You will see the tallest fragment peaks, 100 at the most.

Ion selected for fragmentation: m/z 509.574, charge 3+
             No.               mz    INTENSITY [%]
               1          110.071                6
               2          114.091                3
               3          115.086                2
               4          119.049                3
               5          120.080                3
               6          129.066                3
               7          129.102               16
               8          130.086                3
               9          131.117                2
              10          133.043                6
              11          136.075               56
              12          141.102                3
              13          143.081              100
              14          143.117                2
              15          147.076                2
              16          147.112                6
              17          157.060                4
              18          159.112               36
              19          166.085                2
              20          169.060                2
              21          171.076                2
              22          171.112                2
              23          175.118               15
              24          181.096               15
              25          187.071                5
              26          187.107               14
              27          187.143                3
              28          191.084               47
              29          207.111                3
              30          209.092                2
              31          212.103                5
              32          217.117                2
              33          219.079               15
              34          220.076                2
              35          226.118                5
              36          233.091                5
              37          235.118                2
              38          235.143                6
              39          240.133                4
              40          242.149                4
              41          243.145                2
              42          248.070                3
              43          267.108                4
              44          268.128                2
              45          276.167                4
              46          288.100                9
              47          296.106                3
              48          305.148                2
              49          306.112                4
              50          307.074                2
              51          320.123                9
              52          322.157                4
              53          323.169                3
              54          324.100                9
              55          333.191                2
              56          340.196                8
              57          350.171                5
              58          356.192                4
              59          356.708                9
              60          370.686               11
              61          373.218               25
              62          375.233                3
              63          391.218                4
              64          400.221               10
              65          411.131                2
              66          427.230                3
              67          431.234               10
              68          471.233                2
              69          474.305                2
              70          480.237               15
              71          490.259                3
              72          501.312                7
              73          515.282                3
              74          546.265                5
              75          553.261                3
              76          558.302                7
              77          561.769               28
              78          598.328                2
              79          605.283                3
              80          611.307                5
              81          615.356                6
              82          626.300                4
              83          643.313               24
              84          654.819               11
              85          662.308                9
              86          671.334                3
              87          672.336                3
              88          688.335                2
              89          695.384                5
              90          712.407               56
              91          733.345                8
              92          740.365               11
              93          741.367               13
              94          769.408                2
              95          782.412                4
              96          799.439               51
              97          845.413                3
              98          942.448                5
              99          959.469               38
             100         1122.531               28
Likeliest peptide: SMSVYC[+57.0215]SPNKPTR
How sure: 99%
Alternatives: none in contention
Modified residues: carbamidomethylation on C6 | Chemical formula: C63H103N19O21S2 | Calculated monoisotopic mass: 1525.7017 Da | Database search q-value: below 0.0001 | Species: Mytilus edulis | Precursor neutral mass: 1525.700 Da | Residues the ladder does not order: S1-M2
Assignments: 175.118 -> y1, 276.167 -> y2, 373.218 -> y3, 501.312 -> y4, 615.356 -> y5, 712.407 -> y6, 356.708 -> y6 2+, 799.439 -> y7, 400.221 -> y7 2+, 959.469 -> y8, 480.237 -> y8 2+, 1122.531 -> y9, 561.769 -> y9 2+, 611.307 -> y10 2+, 654.819 -> y11 2+, 219.079 -> b2, 306.112 -> b3, 356.192 -> y3-NH3, 598.328 -> y5-NH3, 695.384 -> y6-NH3, 782.412 -> y7-NH3, 391.218 -> y7-H2O 2+, 942.448 -> y8-NH3, 471.233 -> y8-H2O 2+, 553.261 -> y9-NH3 2+, 288.100 -> b3-H2O, 191.084 -> a2, 159.112 -> internal SV-CO, 187.107 -> internal SV, 212.103 -> internal PN, 220.076 -> internal C[+57.0215]S-CO, 243.145 -> internal NK, 248.070 -> internal C[+57.0215]S, 296.106 -> internal YC[+57.0215]-CO, 324.100 -> internal YC[+57.0215], 340.196 -> internal PNK, 350.171 -> internal SVY, 411.131 -> internal YC[+57.0215]S, 427.230 -> internal SPNK, 133.043 -> Imm-C(cam), 136.075 -> Imm-Y

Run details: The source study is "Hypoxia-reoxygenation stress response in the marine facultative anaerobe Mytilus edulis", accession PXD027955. Source species: Mytilus edulis. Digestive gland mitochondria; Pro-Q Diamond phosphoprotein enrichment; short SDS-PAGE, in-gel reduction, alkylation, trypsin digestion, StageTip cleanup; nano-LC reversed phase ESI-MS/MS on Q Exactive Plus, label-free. Recorded for this sample: material: digestive gland mitochondria; extract: phosphoprotein enrichment; treatment: normoxic control. Protein digestion was performed with trypsin.